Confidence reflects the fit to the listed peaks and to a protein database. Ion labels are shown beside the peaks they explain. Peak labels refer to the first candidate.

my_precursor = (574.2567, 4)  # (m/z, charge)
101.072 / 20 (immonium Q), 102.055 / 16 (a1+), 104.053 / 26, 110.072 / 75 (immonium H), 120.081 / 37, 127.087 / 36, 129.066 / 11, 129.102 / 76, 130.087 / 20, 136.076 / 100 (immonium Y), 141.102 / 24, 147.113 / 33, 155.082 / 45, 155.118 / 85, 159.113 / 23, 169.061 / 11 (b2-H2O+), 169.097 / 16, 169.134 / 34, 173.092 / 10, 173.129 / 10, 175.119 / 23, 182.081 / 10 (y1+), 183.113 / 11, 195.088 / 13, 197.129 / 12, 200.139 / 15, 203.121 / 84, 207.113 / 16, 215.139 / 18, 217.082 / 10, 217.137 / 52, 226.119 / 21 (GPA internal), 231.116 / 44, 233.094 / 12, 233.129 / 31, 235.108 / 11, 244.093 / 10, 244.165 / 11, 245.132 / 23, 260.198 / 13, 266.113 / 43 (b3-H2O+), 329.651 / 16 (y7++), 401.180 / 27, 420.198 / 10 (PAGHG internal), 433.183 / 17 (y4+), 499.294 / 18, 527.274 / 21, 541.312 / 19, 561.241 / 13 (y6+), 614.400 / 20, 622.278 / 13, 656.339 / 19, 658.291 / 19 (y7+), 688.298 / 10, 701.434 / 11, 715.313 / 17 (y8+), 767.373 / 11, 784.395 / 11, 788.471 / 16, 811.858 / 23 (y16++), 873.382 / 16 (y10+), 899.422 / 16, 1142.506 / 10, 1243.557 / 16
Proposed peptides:
1. EGPYGPAPSHQHYSAGPAGHGGY - 90%
Modifications: none; Calculated mass: 2292.9937 Da; Explained intensity: 27%; Backbone bonds with an ion: 7 of 22; Specificity: one end was not made by the enzyme; Order not shown by the fragments: E1-A7, P8-Y13, S14-A15, A18-G19, H20-G22

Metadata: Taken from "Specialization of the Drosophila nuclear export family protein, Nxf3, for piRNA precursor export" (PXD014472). The sample was sourced from Drosophila melanogaster. Conditions of this sample: strain: w1118; material: ovary; genotype: wild type (control); time: 3-5 days old; treatment: Nxf3 immunoprecipitation; extract: anti-Nxf3 immunoprecipitate, on-bead trypsin digest. Digest: trypsin. Which instrument and fragmentation? Q Exactive HF and HCD.